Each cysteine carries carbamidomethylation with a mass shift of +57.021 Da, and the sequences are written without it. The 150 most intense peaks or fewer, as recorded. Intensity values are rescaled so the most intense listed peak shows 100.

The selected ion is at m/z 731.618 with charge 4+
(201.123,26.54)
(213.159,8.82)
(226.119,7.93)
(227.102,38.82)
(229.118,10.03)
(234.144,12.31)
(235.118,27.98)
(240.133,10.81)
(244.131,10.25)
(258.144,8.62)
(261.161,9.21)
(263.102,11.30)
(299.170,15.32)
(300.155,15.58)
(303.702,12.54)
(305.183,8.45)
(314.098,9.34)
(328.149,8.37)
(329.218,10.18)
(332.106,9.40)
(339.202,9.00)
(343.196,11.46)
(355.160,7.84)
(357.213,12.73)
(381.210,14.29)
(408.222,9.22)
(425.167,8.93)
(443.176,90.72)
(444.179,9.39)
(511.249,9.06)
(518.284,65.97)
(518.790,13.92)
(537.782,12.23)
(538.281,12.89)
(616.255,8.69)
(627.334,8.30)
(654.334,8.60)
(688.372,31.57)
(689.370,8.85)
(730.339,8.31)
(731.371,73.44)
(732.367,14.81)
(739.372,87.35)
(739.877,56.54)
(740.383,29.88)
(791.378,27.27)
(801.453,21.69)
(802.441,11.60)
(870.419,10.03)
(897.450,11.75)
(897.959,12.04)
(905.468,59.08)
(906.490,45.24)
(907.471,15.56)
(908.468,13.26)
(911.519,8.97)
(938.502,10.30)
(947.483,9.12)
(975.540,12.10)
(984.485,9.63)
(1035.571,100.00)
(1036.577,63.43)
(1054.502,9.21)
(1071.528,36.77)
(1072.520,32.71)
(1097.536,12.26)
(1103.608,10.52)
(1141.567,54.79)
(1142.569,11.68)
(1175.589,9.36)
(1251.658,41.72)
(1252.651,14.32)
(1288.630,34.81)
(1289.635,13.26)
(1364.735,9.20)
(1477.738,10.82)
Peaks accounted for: 234.144 y2+, 381.210 y3+, 688.372 y6+, 801.453 y7+, 938.502 y8+, 1035.571 y9+, 518.284 y9++, 1251.658 y11+, 1477.738 y13+, 739.372 y13++, 870.419 y15++, 984.485 y17++, 201.123 b2+, 258.144 b3+, 357.213 b4+, 627.334 b7+, 1071.528 b11+, 897.450 b25+++, 240.133 b3-H2O+, 339.202 b4-H2O+, 1054.502 b11-NH3+, 329.218 a4+, 227.102 internal-PE, 229.118 internal-ID, 235.118 internal-PH, 261.161 internal-LF, 263.102 internal-FD, 314.098 internal-DTD-H2O, 328.149 internal-PET, 332.106 internal-DTD, 343.196 internal-SGVV, 443.176 internal-DPET, 444.179 internal-DPET 13C, 518.790 y9++ 13C, 689.370 y6+ 13C, 739.877 y13++ 13C, 740.383 y13++ 13C2, 1036.577 y9+ 13C, 1252.651 y11+ 13C
Best match: LSGVVNGIDTDLFDPETDPHLAVHFSK, almost certain
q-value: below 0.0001 | From protein: Glycogen synthase (glgA, Q8CWX0) | Position in protein: 242-268 | Organism: Streptococcus mutans | Measured neutral mass: 2922.443 Da | Residues the ladder does not order: L1-S2, V5-G7, I8-T10, F13-D14, P15-E16, T17-D18, A22-H24, S26-K27

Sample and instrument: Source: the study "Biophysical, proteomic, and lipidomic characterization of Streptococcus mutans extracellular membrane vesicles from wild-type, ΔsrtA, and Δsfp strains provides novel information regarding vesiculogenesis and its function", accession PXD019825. Organism(s): Streptococcus mutans serotype C. Recorded for this sample: material: cytoplasmic membrane; medium: Terleckyj defined medium; genotype: sfp deletion. Digestion enzyme: trypsin. Instrument for these spectra: Q Exactive HF.